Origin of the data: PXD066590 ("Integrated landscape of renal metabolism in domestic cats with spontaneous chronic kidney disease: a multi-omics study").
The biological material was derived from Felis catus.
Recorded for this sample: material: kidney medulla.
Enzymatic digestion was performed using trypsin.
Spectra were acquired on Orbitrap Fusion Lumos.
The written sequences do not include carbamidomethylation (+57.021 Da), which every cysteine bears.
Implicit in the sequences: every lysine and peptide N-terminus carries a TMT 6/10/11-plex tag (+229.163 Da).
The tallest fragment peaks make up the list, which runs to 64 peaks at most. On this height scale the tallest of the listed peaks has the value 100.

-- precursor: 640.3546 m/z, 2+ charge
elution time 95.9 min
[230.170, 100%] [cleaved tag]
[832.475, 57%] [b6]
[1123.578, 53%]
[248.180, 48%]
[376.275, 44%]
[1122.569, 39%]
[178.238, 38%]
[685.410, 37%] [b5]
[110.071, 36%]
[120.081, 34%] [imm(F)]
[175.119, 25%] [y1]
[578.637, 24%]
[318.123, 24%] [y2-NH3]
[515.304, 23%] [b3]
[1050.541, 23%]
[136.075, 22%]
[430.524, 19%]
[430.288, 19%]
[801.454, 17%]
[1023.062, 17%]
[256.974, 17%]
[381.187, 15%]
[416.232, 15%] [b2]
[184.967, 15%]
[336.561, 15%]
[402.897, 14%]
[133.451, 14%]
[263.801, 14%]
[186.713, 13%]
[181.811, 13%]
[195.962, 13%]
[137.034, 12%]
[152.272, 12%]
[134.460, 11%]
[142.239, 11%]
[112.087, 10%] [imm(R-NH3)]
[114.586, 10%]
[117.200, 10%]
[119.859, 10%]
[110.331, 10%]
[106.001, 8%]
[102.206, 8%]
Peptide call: GEVGLFICR
Match confidence: very strong
Other possibilities: none found
Molecular formula: C54[13C]4H95N14[15N]O15S; Mass error: -0.8 ppm; Matched intensity: 34%; Backbone bonds with an ion: 5 of 8; Residues the ladder does not order: G1-E2, G4-L5, I7-C8